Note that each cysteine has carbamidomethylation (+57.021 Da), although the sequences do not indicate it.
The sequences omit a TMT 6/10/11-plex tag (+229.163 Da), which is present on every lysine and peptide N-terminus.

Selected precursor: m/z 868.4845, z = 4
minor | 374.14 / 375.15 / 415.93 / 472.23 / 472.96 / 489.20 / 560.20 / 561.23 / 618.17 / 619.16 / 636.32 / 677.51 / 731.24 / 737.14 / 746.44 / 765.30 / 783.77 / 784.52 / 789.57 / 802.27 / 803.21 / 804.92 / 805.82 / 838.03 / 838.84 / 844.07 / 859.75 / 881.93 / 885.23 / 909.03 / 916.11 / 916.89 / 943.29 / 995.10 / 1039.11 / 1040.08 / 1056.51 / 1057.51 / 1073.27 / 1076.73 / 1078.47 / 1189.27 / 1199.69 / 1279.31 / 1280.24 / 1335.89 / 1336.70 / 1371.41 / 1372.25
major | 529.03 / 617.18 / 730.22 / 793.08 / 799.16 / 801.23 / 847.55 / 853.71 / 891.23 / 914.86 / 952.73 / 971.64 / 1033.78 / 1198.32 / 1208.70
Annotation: y4 at 374.14, y5 at 489.20, y6 at 560.20, y7 at 617.18, y8 at 730.22, y9 at 801.23, y17 2+ at 847.55, b7 at 1056.51, b7 2+ at 529.03, b10 2+ at 677.51, b12 2+ at 804.92, b13 2+ at 853.71, b21 2+ at 1279.31, b22 3+ at 891.23, b23 2+ at 1371.41, b26 3+ at 995.10, b23 3+ or y10 at 914.86, y4 iso1 at 375.15, y6 iso1 at 561.23, y7 iso1 at 618.17, y8 iso1 at 731.24, y9 iso1 at 802.27, b7 iso1 at 1057.51
Call: RPLSFLLPTVVRPAEGLCGTYLALGAN[+0.9840]GAAR
Conf.: 0.95
Matched intensity: 60%
Backbone bonds with an ion: 12 of 30
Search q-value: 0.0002
Protein match: Glutathione hydrolase 7 (Ggt7, Q99JP7)
Position in protein: 538-568
Neutral mass: 3469.909 Da
Residues whose order the peaks leave open: R1-L7, P8-V10, V11-R12, E15-Y21, G28-R31

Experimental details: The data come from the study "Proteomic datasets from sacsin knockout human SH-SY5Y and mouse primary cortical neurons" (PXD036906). Taxonomy: Mus musculus. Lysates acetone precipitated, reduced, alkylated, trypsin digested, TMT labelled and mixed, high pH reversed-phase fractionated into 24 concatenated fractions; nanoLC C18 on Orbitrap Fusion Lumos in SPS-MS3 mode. Proteolysis was carried out with trypsin. Fragmentation type: CID. MS2 resolution: low (0.5 m/z tolerance).